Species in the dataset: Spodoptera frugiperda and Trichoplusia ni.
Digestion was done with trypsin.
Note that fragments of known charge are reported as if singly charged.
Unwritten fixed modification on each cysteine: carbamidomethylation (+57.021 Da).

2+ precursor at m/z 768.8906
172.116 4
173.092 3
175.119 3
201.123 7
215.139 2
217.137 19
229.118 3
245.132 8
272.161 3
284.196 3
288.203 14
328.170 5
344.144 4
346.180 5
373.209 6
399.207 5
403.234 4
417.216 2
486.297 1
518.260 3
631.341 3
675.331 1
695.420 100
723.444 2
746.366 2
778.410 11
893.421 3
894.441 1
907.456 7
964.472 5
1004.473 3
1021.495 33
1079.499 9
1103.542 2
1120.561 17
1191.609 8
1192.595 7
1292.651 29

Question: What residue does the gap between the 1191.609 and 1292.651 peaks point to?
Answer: Gap: 101.042 | Match: threonine (T) | Residue mass: 101.048

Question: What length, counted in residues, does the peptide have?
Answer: 13 residues in total.

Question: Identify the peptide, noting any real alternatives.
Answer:
1. MITAVNEFLDDLR 99%

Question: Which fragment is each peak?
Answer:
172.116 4 ?
173.092 3 internal-TA
175.119 3 y1
201.123 7 internal-LD-CO
215.139 2 internal-IT
217.137 19 a2
229.118 3 internal-LD
245.132 8 b2
272.161 3 internal-TAV
284.196 3 ?
288.203 14 y2
328.170 5 b3-H2O
344.144 4 internal-LDD
346.180 5 b3
373.209 6 ?
399.207 5 b4-H2O
403.234 4 y3
417.216 2 b4
486.297 1 ?
518.260 3 y4
631.341 3 y5
675.331 1 ?
695.420 100 ?
723.444 2 ?
746.366 2 ?
778.410 11 y6
893.421 3 ?
894.441 1 ?
907.456 7 y7
964.472 5 ?
1004.473 3 y8-NH3
1021.495 33 y8
1079.499 9 ?
1103.542 2 y9-NH3
1120.561 17 y9
1191.609 8 y10
1192.595 7 ?
1292.651 29 y11

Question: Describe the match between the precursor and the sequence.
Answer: The m/z should be 768.8900 in theory, so the error is +0.8 ppm.

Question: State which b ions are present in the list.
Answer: b2, b3 and b4.